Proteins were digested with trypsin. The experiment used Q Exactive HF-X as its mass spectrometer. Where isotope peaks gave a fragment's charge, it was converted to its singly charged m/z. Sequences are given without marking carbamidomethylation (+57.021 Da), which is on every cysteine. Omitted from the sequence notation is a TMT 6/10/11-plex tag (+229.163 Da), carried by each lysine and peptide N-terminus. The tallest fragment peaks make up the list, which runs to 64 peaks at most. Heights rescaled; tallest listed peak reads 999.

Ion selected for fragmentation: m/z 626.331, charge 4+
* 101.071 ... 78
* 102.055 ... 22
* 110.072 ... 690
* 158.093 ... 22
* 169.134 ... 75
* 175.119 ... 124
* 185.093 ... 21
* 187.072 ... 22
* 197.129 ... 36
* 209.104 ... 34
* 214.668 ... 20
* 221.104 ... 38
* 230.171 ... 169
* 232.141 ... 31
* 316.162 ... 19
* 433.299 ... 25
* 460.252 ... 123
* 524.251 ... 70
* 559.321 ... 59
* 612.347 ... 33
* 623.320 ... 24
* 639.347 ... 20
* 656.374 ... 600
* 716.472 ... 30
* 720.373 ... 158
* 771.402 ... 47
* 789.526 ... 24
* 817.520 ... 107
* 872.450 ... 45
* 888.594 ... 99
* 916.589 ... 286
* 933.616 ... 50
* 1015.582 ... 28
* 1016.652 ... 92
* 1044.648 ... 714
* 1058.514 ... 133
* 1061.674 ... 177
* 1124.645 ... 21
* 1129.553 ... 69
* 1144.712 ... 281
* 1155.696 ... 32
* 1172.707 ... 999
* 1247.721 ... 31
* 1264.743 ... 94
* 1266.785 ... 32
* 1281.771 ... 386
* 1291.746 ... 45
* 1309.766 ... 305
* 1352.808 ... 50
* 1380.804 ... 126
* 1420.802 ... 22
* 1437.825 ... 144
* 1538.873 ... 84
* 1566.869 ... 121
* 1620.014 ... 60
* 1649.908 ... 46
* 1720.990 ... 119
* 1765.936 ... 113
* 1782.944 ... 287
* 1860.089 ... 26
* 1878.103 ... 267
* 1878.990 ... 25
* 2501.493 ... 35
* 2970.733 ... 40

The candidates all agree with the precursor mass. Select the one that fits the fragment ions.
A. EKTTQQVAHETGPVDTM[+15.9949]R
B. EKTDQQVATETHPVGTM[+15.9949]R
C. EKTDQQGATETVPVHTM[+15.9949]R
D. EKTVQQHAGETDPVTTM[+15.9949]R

D, peptide EKTVQQHAGETDPVTTM[+15.9949]R. For the b and y ions, the match counts are 3 for A, 4 for B, 4 for C and 14 for D.

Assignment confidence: high, 99%
Peaks accounted for: 1172.707 b6, 1044.648 b5, 110.072 imm. H, 656.374 y6-CH4SO, 1281.771 a7, 1309.766 b7, 1782.944 b12, 916.589 b4, 1144.712 a6, 230.171 cleaved tag, 720.373 y6, 1437.825 b9, 1058.514 y10-CH4SO, 1380.804 b8, 175.119 y1, 460.252 y4-CH4SO, 1566.869 b10, 817.520 b3, 888.594 a4, 1016.652 a5, 1538.873 a10, 101.071 imm. Q, 169.134 internal PV-CO, 524.251 y4, 1129.553 y11-CH4SO, 559.321 y5-CH4SO, 1352.808 a8, 771.402 y7-CH4SO, 1649.908 b11-H2O, 872.450 y8-CH4SO, 1291.746 b7-H2O, 197.129 internal PV, 209.104 internal HA, 716.472 b2, 623.320 y5, 789.526 a3, 1420.802 b9-NH3, 102.055 imm. E, 158.093 y1-NH3, 187.072 internal GE